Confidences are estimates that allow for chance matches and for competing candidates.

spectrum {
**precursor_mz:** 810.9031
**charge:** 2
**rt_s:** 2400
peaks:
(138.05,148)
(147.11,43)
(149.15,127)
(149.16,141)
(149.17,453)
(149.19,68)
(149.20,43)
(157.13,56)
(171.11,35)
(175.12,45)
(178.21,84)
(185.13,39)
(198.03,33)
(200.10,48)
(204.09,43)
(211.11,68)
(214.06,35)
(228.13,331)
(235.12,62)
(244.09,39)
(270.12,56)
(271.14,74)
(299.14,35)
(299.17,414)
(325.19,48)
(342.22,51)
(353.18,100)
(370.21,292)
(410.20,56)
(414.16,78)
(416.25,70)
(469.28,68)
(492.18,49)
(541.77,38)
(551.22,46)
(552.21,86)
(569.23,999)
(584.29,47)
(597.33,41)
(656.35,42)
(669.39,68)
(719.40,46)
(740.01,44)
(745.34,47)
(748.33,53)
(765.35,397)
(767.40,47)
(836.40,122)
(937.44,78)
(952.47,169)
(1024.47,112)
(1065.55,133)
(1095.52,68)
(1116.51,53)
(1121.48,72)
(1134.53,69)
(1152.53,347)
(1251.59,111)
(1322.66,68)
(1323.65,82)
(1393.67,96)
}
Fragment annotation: 270.12 = y2 +NH; 569.23 = y5 +PSD; 765.35 = y7 +PV; 836.40 = y8 +A; 937.44 = y9 +T; 1024.47 = y10 +S; 1095.52 = y11 +A; 1152.53 = y12 +G; 1251.59 = y13 +V; 1322.66 = y14 +A; 1393.67 = y15 +A; 228.13 = b2 +VQ; 299.17 = b3 +A; 370.21 = b4 +A; 469.28 = b5 +V; 597.33 = b7 +GA; 551.22 = y5-H2O; 552.21 = y5-NH3; 748.33 = y7-NH3; 1134.53 = y12-H2O; 211.11 = b2-NH3; 353.18 = b4-NH3; 767.40 = b9-H2O; 342.22 = a4; 171.11 = int AV; 200.10 = int QA; 271.14 = int QAA; 414.16 = int PSDN
Rank 1: VQAAVGASTAPVPSDNH
Match confidence: 99%
PTMs: none; Chemical formula: C68H109N21O25; Cleavages seen: 11 of 16; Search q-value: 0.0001; Protein: Apolipoprotein E (APOE, Q28502); Residues: 279-295; Observed mass: 1619.792 Da; Residues the ladder does not order: V1-Q2, P11-V12, P13-D15, N16-H17

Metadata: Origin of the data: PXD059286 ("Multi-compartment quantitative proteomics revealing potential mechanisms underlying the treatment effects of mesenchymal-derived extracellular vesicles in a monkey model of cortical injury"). Source organism: Macaca mulatta. The proteins were cleaved with trypsin. Spectra were recorded on Orbitrap Fusion Lumos using HCD fragmentation.